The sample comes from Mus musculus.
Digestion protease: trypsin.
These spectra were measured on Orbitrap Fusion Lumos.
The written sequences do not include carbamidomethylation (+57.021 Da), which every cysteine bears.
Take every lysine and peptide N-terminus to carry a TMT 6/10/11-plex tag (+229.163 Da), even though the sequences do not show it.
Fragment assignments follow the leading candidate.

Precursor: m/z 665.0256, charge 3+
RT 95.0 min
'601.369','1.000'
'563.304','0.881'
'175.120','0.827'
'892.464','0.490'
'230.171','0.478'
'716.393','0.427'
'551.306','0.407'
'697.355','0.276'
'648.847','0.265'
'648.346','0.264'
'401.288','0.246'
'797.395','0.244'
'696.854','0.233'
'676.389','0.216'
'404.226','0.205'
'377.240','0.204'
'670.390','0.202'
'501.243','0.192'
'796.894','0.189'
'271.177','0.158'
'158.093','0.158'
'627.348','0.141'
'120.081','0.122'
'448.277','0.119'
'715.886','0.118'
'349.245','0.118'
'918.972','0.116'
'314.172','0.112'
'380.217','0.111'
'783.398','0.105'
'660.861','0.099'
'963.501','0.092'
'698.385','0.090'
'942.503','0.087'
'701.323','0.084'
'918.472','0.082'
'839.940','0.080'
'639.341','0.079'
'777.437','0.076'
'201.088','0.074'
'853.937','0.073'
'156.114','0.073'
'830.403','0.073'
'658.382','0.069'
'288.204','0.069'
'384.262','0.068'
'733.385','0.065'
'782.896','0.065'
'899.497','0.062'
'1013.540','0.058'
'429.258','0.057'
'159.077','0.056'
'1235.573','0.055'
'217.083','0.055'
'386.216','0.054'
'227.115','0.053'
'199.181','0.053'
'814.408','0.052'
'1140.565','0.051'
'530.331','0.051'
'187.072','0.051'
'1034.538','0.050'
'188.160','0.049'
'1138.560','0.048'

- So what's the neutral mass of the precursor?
  The m/z less the proton mass (1.00728), all multiplied by 3, is 1992.055 Da.

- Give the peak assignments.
  y1 +R 175.120
y2 +L 288.204
y3 +L 401.288
y4 +E 530.331
y5 +A 601.369
y6 +N[Deamidated] 716.393
y10²⁺ 551.306
y13²⁺ +LTD 715.886
b1 +F 377.240
b2 +A 448.277
b3 +D 563.304
b4 +L 676.389
b5 +T 777.437
b6 +D 892.464
b7 +A 963.501
b8 +A 1034.538
b10²⁺ +SR 639.341
b11²⁺ +N[Deamidated] 696.854
b13²⁺ +AE 796.894
y1-NH3 158.093
y2-NH3 271.177
y3-NH3 384.262
y6-H2O 698.385
y8-NH3 942.503
y9-NH3 1013.540
b4-H2O 658.382
a1 349.245
int AS 159.077
int AD 187.072
int AE 201.088
int TD 217.083
int AEL 314.172
int AASR 386.216
F immonium 120.081
cleaved tag 230.171
b11²⁺+i 697.355
b13²⁺+i 797.395

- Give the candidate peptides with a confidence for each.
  {"FADLTDAASRN[Deamidated]AELLR": 0.99}

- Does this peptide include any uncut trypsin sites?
  The count is 1, after R10.

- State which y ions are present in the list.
  y1, y2, y3, y4, y5, y6, y10 and y13.